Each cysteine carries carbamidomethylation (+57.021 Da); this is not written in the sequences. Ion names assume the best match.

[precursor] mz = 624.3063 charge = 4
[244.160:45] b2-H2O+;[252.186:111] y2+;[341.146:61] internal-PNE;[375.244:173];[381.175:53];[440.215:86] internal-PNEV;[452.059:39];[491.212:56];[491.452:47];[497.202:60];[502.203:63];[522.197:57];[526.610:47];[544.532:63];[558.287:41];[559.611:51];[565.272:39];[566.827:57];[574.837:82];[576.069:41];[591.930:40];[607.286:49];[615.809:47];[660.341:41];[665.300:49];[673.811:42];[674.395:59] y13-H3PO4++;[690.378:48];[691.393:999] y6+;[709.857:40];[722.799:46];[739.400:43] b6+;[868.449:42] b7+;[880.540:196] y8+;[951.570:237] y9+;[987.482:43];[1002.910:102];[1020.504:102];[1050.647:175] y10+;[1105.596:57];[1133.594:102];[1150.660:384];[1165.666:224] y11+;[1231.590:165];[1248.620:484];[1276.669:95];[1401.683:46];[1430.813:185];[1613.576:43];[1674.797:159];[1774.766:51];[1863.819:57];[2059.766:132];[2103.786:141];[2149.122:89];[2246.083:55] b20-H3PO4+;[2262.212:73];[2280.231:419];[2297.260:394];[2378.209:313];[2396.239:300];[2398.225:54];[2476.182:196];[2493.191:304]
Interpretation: K[+4.0251]ESK[+4.0251]EEET[+79.9663]S[+79.9663]IDVAGK[+4.0251]PNEVTK[+4.0251] (98%)
Mods: a SILAC label on K1, a SILAC label on K4, phosphorylation on T8, phosphorylation on S9, a SILAC label on K15 and a SILAC label on K21
Formula: C97H150[2H]16N26O45P2
Explained intensity: 28%
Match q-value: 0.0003
From protein: Monocarboxylate transporter 1 (SLC16A1, P53985)
Position in protein: 459-479
Precursor neutral mass: 2493.196 Da
Residues the ladder does not order: K1-E6, T8-I10, G14-K15, P16-V19, T20-K21

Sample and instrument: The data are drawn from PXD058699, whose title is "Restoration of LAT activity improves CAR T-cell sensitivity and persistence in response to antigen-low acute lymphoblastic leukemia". Derived from Homo sapiens. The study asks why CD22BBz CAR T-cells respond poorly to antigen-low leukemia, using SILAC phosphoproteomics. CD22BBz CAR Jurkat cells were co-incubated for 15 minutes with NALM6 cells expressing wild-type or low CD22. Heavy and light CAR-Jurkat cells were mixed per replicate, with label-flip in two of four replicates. The digesting enzyme was trypsin. Acquired on Q Exactive HF-X. The peak lists were processed by MaxQuant, which moves fragments of known charge to their 1+ m/z.